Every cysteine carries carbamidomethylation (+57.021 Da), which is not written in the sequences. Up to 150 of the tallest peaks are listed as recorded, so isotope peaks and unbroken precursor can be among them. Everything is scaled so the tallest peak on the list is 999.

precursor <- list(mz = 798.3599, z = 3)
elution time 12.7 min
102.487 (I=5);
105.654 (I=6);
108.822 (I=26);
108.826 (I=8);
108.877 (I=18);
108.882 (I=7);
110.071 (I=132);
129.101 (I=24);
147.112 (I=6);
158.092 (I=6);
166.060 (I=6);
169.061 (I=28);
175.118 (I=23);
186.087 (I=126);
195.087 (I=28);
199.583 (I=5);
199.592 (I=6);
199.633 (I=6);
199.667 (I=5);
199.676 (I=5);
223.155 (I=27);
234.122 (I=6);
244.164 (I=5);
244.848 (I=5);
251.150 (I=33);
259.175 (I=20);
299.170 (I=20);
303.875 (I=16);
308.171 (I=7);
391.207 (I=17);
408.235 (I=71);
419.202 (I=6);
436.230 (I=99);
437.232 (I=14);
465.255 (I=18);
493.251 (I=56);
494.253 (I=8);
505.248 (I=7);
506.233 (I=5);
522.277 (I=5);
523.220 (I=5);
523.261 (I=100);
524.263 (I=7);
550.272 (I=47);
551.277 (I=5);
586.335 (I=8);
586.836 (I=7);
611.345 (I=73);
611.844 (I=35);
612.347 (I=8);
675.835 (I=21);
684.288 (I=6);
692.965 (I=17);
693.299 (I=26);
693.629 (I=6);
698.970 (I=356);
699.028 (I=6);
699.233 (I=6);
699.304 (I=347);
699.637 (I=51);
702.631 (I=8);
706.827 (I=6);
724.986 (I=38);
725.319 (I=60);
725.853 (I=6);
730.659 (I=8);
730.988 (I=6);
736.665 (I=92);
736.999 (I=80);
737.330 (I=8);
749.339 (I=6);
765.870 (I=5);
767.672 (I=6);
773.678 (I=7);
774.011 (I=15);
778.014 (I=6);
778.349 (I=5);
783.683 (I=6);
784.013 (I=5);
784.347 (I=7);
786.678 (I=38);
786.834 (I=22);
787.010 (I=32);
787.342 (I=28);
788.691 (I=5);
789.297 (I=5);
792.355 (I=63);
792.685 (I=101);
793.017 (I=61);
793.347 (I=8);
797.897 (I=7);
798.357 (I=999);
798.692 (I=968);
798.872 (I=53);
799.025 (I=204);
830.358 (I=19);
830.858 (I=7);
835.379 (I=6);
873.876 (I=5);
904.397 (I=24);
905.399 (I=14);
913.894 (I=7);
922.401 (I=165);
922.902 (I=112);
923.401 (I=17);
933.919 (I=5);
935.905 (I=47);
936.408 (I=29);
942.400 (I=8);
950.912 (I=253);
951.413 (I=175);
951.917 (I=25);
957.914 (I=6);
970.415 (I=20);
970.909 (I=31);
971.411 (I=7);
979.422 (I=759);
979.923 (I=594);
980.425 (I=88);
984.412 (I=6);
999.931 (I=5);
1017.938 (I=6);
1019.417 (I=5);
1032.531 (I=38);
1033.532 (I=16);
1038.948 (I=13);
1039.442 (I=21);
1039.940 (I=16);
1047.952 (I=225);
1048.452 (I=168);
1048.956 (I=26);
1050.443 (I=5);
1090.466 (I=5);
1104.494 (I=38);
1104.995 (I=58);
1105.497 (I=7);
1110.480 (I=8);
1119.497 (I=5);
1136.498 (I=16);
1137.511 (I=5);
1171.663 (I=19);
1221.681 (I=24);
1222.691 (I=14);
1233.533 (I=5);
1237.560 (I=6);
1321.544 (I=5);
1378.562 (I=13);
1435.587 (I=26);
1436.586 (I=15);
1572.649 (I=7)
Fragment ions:
ion	m/z
y1	175.118
y4	523.261
y6	725.319
y13^2	706.827
y15^2	830.358
y16^2	873.876
y17^2	922.401
y18^2	950.912
y19^2	979.422
y20^2	1047.952
y20^3	698.970
y21^2	1104.494
y21^3	736.665
b2	186.087
b3	299.170
b4	436.230
b5	493.251
b6	550.272
b19^2	935.905
b20^2	999.931
y4-H2O	505.248
y4-NH3	506.233
y10-NH3	1136.498
y11-NH3	1237.560
y17-NH3^2	913.894
y18-NH3^2	942.400
y19-H2O^2	970.415
y19-NH3^2	970.909
y20-H2O^2	1038.948
y20-NH3^2	1039.442
b2-NH3	169.061
b4-NH3	419.202
b11-H2O	1050.443
a2	158.092
a4	408.235
a5	465.255
a6	522.277
precursor-H2O^3	792.355
precursor-NH3^3	792.685
precursor^3	798.357
int(HG)	195.087
int(LH-CO)	223.155
int(LH)	251.150
int(LHG)	308.171
immonium H	110.071
b4 isotope	437.232
b5 isotope	494.253
y4 isotope	524.263
b6 isotope	551.277
y20^3 isotope	699.304
y20^3 2nd isotope	699.637
y21^3 isotope	736.999
y21^3 2nd isotope	737.330
precursor-NH3^3 isotope	793.017
precursor-NH3^3 2nd isotope	793.347
precursor^3 isotope	798.692
precursor^3 2nd isotope	799.025
y15^2 isotope	830.858
y17^2 isotope	922.902
y17^2 2nd isotope	923.401
b19^2 isotope	936.408
y18^2 isotope	951.413
y18^2 2nd isotope	951.917
y19-NH3^2 isotope	971.411
y19^2 isotope	979.923
y19^2 2nd isotope	980.425
y20-NH3^2 isotope	1039.940
y20^2 isotope	1048.452
y20^2 2nd isotope	1048.956
y21^2 isotope	1104.995
y21^2 2nd isotope	1105.497
y10-NH3 isotope	1137.511
Sequence: GQLHGGPSSCSATGTNRSDQYGR
Reliability: probable, 90%
Modifications: only the fixed ones; Calculated mass: 2392.0574 Da; Mass error: +0.2 ppm; Intensity explained: 88%; Backbone bonds with an ion: 12 of 22; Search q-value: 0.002; From protein: Protease 1 (P15636); Organism: Achromobacter lyticus; Neutral mass: 2392.058 Da; Cleavage: one end was not made by the enzyme

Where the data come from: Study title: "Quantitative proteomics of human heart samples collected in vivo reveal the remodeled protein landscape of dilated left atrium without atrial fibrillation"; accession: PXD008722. Origin (species): Homo sapiens. Sample details: material: right atrium biopsy; clinical group: mitral valve regurgitation; fraction: 11. Proteolysis was carried out with trypsin. Tandem mass spectra were obtained on Q Exactive by means of HCD fragmentation.